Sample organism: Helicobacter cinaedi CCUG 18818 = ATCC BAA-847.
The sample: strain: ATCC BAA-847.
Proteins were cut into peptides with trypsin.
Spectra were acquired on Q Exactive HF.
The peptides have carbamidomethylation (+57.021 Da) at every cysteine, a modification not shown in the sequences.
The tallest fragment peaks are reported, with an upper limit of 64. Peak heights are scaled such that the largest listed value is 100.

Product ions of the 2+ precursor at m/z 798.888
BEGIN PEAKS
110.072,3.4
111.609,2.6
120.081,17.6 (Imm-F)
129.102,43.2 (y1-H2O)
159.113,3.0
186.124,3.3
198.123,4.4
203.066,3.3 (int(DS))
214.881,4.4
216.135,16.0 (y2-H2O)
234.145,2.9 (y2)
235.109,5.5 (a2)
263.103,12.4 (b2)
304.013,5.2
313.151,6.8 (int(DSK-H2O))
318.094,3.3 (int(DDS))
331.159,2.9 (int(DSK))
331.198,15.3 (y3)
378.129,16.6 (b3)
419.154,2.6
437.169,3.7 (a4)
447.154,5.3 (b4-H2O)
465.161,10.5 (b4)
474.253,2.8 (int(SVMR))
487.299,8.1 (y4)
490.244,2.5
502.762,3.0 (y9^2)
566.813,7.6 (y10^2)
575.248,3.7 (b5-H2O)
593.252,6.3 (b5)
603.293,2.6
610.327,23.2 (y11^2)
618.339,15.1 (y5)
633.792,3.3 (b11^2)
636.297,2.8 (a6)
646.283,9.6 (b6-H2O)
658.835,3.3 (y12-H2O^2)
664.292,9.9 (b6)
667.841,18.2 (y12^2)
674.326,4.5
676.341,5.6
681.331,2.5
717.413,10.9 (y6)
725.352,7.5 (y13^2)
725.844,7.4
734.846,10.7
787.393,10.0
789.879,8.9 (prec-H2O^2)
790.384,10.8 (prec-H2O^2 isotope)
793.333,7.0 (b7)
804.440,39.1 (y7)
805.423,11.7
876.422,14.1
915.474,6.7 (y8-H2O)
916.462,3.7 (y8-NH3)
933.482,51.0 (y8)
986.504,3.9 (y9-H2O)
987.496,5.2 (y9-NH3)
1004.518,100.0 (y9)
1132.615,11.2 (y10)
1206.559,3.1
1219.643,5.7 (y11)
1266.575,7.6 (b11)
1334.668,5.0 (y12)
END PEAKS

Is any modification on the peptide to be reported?
No reportable modification.

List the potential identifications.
{"FDDSKAESVMRPSK": "high, 99%"}

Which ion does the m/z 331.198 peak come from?
That's y3 at m/z 331.198, in other words the last 3 residues (PSK), charge 1+.

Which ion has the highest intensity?
The signal at m/z 1004.518 is annotated y9: the last 9 residues (AESVMRPSK), charge 1+.

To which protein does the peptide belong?
Isocitrate dehydrogenase [NADP] (HCBAA847_2314, A0AAI8MQD2), residues 709 to 722; number of other genes with the same peptide: 1.